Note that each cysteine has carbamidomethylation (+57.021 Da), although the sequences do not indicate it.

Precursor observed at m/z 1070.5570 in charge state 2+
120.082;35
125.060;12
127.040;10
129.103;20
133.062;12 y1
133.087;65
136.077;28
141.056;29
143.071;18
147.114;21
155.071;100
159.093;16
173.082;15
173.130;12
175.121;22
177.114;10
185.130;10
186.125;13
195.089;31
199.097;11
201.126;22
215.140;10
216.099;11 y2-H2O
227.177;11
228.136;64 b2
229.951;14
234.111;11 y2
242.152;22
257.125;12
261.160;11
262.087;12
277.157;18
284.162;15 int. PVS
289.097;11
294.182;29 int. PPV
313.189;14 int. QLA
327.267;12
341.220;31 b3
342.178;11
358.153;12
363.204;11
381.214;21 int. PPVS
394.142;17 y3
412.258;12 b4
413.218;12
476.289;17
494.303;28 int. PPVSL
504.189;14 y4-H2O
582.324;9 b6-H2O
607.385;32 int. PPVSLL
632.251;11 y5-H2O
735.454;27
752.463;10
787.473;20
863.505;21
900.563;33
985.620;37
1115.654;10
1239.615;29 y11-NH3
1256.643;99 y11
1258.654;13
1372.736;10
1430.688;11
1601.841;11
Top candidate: VQLATSIGNPPVSLLQQCTN (strong, 90%)
PTMs: only the fixed ones
Matched intensity: 34%
Observed mass: 2139.099 Da
Peptide ends: one end was not made by the enzyme
Order taken from the database: V1-Q2, T5-N9, P10-Q17

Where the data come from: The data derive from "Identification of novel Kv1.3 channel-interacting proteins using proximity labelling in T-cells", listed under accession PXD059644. Organism(s): Homo sapiens. Sample details: strain: Jurkat clone E6-1; material: cells; medium: RPMI-1640 with 10% FBS. The digestion used trypsin. The instrument used was Q Exactive. These are deconvoluted peaks, so an ion of higher charge, the precursor included, can appear at its 1+ m/z.